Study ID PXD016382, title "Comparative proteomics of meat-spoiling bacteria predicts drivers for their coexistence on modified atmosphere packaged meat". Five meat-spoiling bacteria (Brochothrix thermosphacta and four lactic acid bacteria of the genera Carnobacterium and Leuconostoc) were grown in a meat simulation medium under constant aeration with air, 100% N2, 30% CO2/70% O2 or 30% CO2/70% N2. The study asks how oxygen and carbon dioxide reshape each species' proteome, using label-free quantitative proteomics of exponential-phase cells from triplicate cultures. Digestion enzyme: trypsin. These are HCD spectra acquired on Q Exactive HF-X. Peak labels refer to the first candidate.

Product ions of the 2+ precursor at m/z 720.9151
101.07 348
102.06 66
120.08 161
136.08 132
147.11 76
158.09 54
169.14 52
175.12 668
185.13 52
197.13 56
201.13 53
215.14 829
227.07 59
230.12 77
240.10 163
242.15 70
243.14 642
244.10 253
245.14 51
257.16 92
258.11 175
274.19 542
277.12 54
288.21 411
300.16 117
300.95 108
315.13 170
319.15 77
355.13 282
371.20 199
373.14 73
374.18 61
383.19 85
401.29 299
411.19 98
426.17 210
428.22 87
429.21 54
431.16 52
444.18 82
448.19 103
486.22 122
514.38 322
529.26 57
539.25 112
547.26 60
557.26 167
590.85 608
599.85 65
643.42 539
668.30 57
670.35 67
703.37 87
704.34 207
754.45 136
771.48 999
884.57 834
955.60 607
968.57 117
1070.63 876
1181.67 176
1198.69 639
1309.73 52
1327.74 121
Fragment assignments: 175.12 y1 +R, 288.21 y2 +L, 401.29 y3 +I, 514.38 y4 +L, 643.42 y5 +E, 771.48 y6 +Q, 884.57 y7 +L, 955.60 y8 +A, 1070.63 y9 +D, 1198.69 y10 +Q, 599.85 y10++, 1327.74 y11 +E, 243.14 b2 +IE, 371.20 b3 +Q, 486.22 b4 +D, 557.26 b5 +A, 670.35 b6 +L, 158.09 y1-NH3, 754.45 y6-NH3, 1181.67 y10-NH3, 590.85 y10-H2O++, 1309.73 y11-H2O, 539.25 b5-H2O, 215.14 a2, 529.26 a5, 185.13 internal-AL, 230.12 internal-EQ-CO, 240.10 internal-EQ-H2O, 242.15 internal-LQ, 244.10 internal-QD, 258.11 internal-EQ, 300.16 internal-DAL, 315.13 internal-QDA, 355.13 internal-EQD-H2O, 373.14 internal-EQD, 428.22 internal-QDAL, 444.18 internal-EQDA, 101.07 Q immonium, 102.06 E immonium
Leading candidate: IEQDALQELILR
Chance of being right: 99%
Chemical formula: C63H109N17O21 | Calculated mass: 1439.7984 Da | Matched intensity: 81% | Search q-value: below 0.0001 | Order taken from the database: none